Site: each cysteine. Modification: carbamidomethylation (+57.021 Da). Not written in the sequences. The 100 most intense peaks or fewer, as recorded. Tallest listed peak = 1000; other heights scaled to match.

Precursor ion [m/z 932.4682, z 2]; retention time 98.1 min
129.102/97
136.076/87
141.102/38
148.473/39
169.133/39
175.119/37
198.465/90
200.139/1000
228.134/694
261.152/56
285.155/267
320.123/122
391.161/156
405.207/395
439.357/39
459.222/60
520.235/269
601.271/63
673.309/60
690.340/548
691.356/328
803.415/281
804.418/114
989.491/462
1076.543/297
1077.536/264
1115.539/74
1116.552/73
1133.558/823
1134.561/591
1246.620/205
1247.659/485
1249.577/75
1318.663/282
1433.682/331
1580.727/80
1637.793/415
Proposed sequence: NIGFDALGSWLGLDSGNK [0.99]
Monoisotopic mass: 1862.9163 Da; Mass error: +3.0 ppm; Share of listed intensity explained: 71%; Backbone bonds with an ion: 11 of 17; Protein match: COP9 signalosome complex subunit 4 (SMACR_00307, A0A8S9A4J9); Residues: 333-350; Protein's organism: Sordaria macrospora; Observed mass: 1862.922 Da; Order not fixed by the main ion series: N1-I2, F4-A6, G12-L13, S15-G16, N17-K18
Fragment matches:
- 129.102: y1-H2O
- 200.139: a2
- 228.134: b2
- 261.152: y2
- 285.155: b3
- 320.123: internal GFD
- 391.161: internal GFDA
- 405.207: y4
- 520.235: y5
- 601.271: b6-NH3
- 673.309: y7-NH3
- 690.340: y7
- 803.415: y8
- 804.418: y8 isotope
- 989.491: y9
- 1076.543: y10
- 1115.539: y11-H2O
- 1116.552: y11-H2O isotope
- 1133.558: y11
- 1134.561: y11 isotope
- 1246.620: y12

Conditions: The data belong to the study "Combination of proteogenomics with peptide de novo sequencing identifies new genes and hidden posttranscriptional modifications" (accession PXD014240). Sample source (organism): Sordaria macrospora. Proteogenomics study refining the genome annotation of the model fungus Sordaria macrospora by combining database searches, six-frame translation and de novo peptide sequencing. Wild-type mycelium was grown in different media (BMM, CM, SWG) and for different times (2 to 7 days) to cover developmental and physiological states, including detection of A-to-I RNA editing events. Conditions of this sample: strain: R19027 (wild type); genotype: wild type; genome: PRJNA391581; material: mycelium; time: 7 days; medium: BMM liquid medium; method: trypsin digestion, pH 8. Digest: trypsin.